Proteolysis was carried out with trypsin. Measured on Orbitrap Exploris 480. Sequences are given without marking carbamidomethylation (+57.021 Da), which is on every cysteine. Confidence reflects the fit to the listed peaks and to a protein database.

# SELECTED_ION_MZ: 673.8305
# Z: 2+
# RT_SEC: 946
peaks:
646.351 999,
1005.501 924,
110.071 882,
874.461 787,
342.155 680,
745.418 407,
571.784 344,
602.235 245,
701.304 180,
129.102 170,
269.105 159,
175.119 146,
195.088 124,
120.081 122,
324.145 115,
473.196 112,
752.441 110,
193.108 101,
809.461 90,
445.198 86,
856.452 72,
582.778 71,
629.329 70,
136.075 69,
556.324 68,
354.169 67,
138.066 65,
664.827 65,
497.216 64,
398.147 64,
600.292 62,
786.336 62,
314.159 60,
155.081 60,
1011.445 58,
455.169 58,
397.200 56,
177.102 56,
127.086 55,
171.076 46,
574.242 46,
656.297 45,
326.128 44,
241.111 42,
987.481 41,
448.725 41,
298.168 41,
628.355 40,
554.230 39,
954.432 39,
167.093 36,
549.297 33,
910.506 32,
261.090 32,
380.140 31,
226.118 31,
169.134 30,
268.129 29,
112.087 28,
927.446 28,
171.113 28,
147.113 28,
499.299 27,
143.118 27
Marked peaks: {"175.119": "y1 +R", "549.297": "y5", "646.351": "y6 +P", "745.418": "y7 +V", "874.461": "y8 +E", "1005.501": "y9 +M", "571.784": "y10^2 +H", "600.292": "y11^2 +G", "342.155": "b3 +FGH", "473.196": "b4 +M", "602.235": "b5 +E", "701.304": "b6 +V", "629.329": "y6-NH3", "856.452": "y8-H2O", "324.145": "b3-H2O", "177.102": "a2", "314.159": "a3", "445.198": "a4", "574.242": "a5", "664.827": "prec-H2O^2", "167.093": "GH-CO internal", "195.088": "GH internal", "241.111": "HM-CO internal", "261.090": "ME internal", "269.105": "HM internal", "326.128": "GHM internal", "380.140": "HME-H2O internal", "398.147": "HME internal", "455.169": "GHME internal", "497.216": "HMEV internal", "110.071": "Imm-H", "112.087": "Imm-R-NH3", "120.081": "Imm-F"}
Assignment: FGHMEVPSTVSR
Posterior probability: 99%
PTMs: none | Formula: C58H91N17O18S | Calculated monoisotopic mass: 1345.6449 Da | Precursor error: +1.2 ppm | Share of listed intensity explained: 81% | Backbone bonds with an ion: 8 of 11 | Residues whose order the peaks leave open: S8-S11